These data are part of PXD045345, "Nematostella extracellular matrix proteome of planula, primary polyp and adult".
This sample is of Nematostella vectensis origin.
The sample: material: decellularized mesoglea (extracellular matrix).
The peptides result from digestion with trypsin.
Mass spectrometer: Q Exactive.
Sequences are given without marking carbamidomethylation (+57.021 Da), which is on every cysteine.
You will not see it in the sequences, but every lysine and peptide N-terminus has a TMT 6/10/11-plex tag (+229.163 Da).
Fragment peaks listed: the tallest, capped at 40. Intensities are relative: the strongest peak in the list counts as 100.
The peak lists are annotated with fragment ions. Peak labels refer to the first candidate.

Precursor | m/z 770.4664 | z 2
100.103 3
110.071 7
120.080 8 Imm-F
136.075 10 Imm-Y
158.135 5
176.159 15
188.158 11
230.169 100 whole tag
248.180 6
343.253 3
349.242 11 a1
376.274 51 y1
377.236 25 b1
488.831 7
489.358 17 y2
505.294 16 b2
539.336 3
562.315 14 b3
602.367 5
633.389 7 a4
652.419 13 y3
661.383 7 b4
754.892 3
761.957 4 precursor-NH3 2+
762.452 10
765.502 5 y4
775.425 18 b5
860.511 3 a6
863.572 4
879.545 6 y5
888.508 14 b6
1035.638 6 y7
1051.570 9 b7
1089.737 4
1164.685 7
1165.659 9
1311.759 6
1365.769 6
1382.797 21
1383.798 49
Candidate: FQGVNLYIK (confidence 99%)
Modifications: only the fixed ones; Precursor mass error: -2.9 ppm; Order not shown by the fragments: none